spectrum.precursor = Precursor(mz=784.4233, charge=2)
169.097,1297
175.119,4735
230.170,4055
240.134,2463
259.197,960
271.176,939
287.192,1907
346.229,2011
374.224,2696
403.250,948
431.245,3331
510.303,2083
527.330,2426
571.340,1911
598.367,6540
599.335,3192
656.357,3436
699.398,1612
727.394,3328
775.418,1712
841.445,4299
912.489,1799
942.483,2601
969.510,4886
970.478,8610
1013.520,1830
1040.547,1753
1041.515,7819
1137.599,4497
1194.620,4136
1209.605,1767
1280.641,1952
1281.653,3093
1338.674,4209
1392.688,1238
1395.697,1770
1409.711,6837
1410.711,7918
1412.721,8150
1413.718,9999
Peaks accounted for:
ion	m/z
y1	175.119
y5	527.330
y6	598.367
y10	912.489
y11	969.510
y12	1040.547
y13	1137.599
y14	1194.620
y15	1281.653
b1	287.192
b2	374.224
b3	431.245
b5	599.335
b6	656.357
b7	727.394
b10	970.478
b11	1041.515
b13	1209.605
b14	1280.641
y2-NH3	271.176
y5-NH3	510.303
a1	259.197
a2	346.229
a3	403.250
a5	571.340
a7	699.398
a10	942.483
a11	1013.520
parent-H2O 2+	775.418
internal PA	169.097
internal APA	240.134
cleaved tag	230.170
Proposed peptides:
1. [+229.1629]-GSGPAGAGGEAPAALR, very strong
Mods: a TMT 6/10/11-plex tag on the N-terminus
Calculated mass: 1566.8317 Da
Precursor mass error: +0.2 ppm
Matched intensity: 68%
Bonds covered: 12 of 15
Order not fixed by the main ion series: G8-E10, P12-A13

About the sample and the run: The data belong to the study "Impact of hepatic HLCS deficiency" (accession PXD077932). Species: Mus musculus. Recorded for this sample: run type: fraction series; material: liver; genotype: Hlcs floxed; time: 24 h fasted; tmt mix: eGFP-injected control and iCre-injected Hlcs liver knockout; fraction: 10. Proteins were digested with trypsin. Instrument = Orbitrap Fusion Lumos; fragmentation = HCD.